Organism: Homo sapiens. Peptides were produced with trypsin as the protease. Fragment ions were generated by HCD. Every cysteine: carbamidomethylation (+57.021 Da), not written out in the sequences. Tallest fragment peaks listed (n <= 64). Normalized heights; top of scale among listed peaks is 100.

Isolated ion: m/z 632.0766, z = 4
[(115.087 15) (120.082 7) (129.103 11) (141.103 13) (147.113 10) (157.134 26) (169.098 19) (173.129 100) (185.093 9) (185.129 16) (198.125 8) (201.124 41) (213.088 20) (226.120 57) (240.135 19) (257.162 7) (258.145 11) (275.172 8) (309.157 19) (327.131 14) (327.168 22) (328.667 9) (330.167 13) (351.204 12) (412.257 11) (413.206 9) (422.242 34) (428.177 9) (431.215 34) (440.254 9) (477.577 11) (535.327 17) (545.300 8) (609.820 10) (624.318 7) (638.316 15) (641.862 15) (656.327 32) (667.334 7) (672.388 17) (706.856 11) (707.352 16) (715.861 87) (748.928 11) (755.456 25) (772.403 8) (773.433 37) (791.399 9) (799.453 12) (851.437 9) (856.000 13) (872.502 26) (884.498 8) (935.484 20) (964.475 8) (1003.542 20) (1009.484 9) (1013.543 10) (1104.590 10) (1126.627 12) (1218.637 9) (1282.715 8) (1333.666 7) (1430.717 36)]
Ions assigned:
y1: 147.113
y2: 275.172
y3: 422.242
y4: 535.327
y5: 672.388
y6: 773.433
y7: 872.502
y8: 1003.542
y9: 1104.590
y10: 1218.637
y10(2+): 609.820
y11: 1333.666
y11(2+): 667.334
y12: 1430.717
y12(2+): 715.861
y12(3+): 477.577
y13(2+): 772.403
y15(2+): 851.437
y17(2+): 935.484
b2: 201.124
b3: 330.167
b4: 431.215
b6: 656.327
y1-H2O: 129.103
y2-H2O: 257.162
y2-NH3: 258.145
y12-H2O(2+): 706.856
y12-NH3(2+): 707.352
b4-H2O: 413.206
b6-H2O: 638.316
b10-H2O: 964.475
a2: 173.129
int(PA-CO): 141.103
int(PA): 169.098
int(PD-CO): 185.093
int(PQ-CO): 198.125
int(PD): 213.088
int(PQ): 226.120
int(PAA): 240.135
int(TPQ-H2O): 309.157
int(PDN): 327.131
int(TPQ): 327.168
int(PDNT): 428.177
int(PAASL): 440.254
imm(F): 120.082
Proposed peptide: SLETPQPAASLPDNTMVTHLFQK (near certain)
Calculated monoisotopic mass: 2524.2632 Da | Precursor error: +5.6 ppm | From protein: Serine/threonine-protein phosphatase 6 regulatory subunit 2 (PPP6R2, O75170) | Neutral mass: 2524.277 Da